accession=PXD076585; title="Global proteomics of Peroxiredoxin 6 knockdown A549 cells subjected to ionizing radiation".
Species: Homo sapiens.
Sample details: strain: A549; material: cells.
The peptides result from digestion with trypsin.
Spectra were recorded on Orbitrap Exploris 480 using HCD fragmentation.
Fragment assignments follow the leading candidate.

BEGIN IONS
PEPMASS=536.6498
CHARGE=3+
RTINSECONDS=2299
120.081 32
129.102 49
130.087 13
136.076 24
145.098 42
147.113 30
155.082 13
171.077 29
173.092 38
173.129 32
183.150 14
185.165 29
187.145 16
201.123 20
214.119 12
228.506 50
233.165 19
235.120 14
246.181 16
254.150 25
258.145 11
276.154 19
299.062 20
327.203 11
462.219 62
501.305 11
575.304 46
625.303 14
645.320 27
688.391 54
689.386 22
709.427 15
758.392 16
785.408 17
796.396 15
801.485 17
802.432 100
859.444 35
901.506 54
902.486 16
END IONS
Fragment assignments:
* 129.102 = y1-H2O
* 130.087 = y1-NH3
* 147.113 = y1
* 258.145 = a2
* 501.305 = y5
* 689.386 = y7
* 709.427 = b6
Possible sequences:
#1 [Carbamidomethyl]-EVVKPVPITSPAVSK	20%
#2 EVVK[Carbamidomethyl]PVPITSPAVSK	15%
Precursor neutral mass: 1606.928 Da